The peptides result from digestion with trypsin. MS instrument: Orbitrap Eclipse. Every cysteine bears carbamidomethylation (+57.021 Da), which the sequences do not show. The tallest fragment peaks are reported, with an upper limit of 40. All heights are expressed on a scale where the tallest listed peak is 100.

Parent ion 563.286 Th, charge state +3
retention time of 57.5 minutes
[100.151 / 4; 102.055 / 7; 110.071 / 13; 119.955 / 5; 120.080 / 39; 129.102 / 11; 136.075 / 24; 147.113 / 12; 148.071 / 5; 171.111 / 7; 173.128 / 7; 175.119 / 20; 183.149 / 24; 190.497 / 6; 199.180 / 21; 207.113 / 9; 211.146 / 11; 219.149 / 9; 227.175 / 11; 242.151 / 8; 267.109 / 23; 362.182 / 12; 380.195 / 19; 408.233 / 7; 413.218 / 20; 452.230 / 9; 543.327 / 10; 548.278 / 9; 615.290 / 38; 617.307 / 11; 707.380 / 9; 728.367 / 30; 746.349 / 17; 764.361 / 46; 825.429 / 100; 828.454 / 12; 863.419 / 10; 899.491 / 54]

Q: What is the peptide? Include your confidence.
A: HELPASEVPLYYNR (99%)

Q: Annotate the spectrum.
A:
102.055	Imm-E
110.071	Imm-H
136.075	Imm-Y
175.119	y(1)+
183.149	int. LP-CO
211.146	int. LP
267.109	b(2)+
362.182	b(3)-H2O+
380.195	b(3)+
413.218	y(6)++
452.230	y(3)+
548.278	b(5)+
615.290	y(4)+
617.307	b(6)-H2O+
728.367	y(5)+
746.349	b(7)-H2O+
764.361	b(7)+
825.429	y(6)+
863.419	b(8)+

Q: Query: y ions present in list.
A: y1, y3, y4, y5 and y6.

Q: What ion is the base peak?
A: The peak at m/z 825.429 comes from y(6)+, that is, the last 6 residues (PLYYNR), charge 1+.

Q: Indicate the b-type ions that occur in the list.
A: b2, b3, b5, b7 and b8.

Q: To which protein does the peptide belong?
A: Ubiquinol cytochrome c oxidoreductase, putative (TGME49_320220, A0A125YZC1), residues 171 to 184.